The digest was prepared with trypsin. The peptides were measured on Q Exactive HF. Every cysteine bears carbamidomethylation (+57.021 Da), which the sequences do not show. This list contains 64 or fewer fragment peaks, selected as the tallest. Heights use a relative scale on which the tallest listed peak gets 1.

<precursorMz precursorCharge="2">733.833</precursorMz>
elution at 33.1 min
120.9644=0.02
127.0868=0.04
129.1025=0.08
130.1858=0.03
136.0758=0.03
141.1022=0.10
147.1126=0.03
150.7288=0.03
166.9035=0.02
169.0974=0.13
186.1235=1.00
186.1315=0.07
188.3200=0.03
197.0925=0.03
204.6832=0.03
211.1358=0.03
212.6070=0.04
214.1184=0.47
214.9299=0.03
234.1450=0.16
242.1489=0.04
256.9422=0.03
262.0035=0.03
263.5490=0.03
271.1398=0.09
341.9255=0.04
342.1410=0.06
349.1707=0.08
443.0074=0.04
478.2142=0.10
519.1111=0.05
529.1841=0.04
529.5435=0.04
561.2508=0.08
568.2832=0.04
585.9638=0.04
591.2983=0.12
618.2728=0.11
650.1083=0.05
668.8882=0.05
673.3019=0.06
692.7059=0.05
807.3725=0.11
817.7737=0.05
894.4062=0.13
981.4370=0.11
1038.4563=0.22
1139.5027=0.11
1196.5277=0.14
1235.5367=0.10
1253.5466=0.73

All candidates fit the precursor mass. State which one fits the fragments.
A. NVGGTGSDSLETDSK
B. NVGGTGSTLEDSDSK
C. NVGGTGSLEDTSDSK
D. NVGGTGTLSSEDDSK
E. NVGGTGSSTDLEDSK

Option: E; peptide: NVGGTGSSTDLEDSK.

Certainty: 99%
Annotation:
  129.1025 y1-H2O
  147.1126 y1
  186.1235 a2
  197.0925 b2-NH3
  214.1184 b2
  234.1450 y2
  271.1398 b3
  349.1707 y3
  478.2142 y4
  561.2508 y11-H2O(2+)
  591.2983 y5
  618.2728 y13-H2O(2+)
  807.3725 y7
  894.4062 y8
  981.4370 y9
  1038.4563 y10
  1139.5027 y11
  1196.5277 y12
  1235.5367 y13-H2O
  1253.5466 y13